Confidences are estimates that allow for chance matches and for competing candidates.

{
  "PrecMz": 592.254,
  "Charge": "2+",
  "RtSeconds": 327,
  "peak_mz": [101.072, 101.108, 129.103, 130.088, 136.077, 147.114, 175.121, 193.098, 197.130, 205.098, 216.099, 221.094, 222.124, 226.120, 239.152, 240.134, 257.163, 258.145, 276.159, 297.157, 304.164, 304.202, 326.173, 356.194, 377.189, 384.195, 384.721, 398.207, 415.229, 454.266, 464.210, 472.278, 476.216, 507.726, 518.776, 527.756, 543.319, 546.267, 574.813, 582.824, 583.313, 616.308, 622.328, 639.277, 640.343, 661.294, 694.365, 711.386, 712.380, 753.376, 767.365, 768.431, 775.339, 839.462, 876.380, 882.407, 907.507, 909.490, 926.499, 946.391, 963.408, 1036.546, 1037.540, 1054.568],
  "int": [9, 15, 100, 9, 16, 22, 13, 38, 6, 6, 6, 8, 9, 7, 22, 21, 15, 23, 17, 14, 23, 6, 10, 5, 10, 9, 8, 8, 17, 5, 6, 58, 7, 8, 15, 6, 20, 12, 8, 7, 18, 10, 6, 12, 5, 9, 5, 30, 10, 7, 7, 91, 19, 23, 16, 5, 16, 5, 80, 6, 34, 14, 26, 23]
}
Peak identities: 101.072 imm. Q, 136.077 imm. Y, 175.121 y1, 193.098 a2, 221.094 b2, 304.164 y2, 546.267 y4, 661.294 y5, 775.339 y6, 876.380 y7, 946.391 y8-NH3
Possible sequences:
* GYSTNDQNER | near certain, 99%
Chemical formula: C46H70N16O21; Monoisotopic mass: 1182.4901 Da; Intensity explained: 15%; Protein: Oligopeptide-binding protein AppA (DEACI_0156, A0A8S0X2W0); Protein's organism: Acididesulfobacillus acetoxydans; Neutral mass: 1182.493 Da; Residues the ladder does not order: G1-Y2, Q7-N8
Probable second peptide in the scan: KQSAPQAPVEK, charge 2, m/z 591.83; its peaks: 147.114 y1, 257.163 b2, 276.159 y2, 472.278 y4, 543.319 y5, 640.343 b6, 711.386 b7, 768.431 y7, 839.462 y8, 907.507 b9, 926.499 y9, 1036.546 b10

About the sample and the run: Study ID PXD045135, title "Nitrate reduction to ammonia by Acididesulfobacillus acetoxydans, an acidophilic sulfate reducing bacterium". Species sampled: Acididesulfobacillus acetoxydans. Sample conditions: strain: DSM 29876; material: cells; medium: anoxic basal medium with glycerol and yeast extract; time: mid-exponential phase; treatment: nitrate as electron acceptor (20 mM nitrate). Enzyme: trypsin. The instrument in this experiment was Orbitrap Exploris 480; ions were fragmented by HCD.